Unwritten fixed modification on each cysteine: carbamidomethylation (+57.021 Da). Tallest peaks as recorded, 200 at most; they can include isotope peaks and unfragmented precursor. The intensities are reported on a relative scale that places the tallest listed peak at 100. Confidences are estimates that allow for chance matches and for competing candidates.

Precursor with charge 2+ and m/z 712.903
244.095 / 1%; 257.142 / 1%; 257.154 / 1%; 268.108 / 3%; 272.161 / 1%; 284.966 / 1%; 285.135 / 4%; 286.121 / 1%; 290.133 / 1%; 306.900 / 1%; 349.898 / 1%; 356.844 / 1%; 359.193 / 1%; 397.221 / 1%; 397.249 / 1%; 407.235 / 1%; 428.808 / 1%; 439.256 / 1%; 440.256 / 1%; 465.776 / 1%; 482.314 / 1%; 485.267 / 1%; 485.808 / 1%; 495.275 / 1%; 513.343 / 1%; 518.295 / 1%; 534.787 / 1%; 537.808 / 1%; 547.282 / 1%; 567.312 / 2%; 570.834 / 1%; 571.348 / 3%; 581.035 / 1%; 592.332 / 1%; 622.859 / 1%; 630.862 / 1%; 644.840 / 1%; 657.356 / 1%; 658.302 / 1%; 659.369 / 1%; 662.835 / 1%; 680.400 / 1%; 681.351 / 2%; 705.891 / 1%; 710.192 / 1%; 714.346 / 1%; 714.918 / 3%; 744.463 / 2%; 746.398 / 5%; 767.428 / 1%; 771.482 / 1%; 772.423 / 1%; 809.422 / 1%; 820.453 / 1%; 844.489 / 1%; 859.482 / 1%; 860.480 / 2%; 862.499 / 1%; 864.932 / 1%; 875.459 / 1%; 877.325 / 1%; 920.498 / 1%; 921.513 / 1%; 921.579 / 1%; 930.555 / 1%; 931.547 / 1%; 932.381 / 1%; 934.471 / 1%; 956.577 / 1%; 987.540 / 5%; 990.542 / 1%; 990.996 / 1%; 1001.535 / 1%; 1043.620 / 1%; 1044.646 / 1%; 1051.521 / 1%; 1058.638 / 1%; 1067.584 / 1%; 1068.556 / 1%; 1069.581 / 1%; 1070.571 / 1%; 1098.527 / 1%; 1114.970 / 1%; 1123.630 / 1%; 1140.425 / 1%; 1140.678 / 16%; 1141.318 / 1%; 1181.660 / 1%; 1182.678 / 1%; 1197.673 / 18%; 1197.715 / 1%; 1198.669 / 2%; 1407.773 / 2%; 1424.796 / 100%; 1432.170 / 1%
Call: FHPLWLIK[+86.0368]ER (0.40)
Observed mass: 1423.791 Da
Annotation:
257.142,a2
285.135,b2
465.776,y6++
495.275,b4
518.295,y3
630.862,y9-NH3++
681.351,b5
744.463,y5
1043.620,y7
1140.678,y8

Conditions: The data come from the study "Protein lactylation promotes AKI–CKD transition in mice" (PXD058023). The sample analysed here came from Mus musculus. Sample details: material: kidney. Protein cleavage by trypsin. Instrument for these spectra: timsTOF Pro. Where isotope peaks gave a fragment's charge, it was converted to its singly charged m/z.